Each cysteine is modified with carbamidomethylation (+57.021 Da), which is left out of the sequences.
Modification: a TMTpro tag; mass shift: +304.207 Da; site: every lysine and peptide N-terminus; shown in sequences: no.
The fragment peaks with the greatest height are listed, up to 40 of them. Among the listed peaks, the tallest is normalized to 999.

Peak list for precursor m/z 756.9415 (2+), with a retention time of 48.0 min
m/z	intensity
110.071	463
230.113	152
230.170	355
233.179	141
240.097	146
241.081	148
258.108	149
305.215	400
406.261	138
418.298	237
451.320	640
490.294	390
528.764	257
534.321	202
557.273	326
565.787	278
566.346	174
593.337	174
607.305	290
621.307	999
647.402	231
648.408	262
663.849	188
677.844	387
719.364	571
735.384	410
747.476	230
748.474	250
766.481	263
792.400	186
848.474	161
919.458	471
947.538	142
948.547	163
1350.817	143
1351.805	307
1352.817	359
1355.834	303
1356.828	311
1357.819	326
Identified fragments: y1 451.320 | y2 566.346 | b1 418.298 | b4 735.384 | b5 848.474 | b6 947.538 | y3-H2O 647.402 | tag ion 305.215 | b6 iso1 948.547
Call: ISDDIVDK (0.98)
Modifications: only the fixed ones | Chemical formula: C54[13C]14H115N11[15N]4O22 | Mass error: -0.5 ppm | Share of listed intensity explained: 22% | Protein's organism: Homo sapiens | Measured neutral mass: 1511.868 Da | Cleavage: one end was not made by the enzyme | Order not shown by the fragments: S2-D4

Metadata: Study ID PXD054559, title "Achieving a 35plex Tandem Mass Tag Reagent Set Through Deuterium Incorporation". The sample was taken from Homo sapiens. The protein sample was treated with trypsin for digestion. Fragmented using HCD.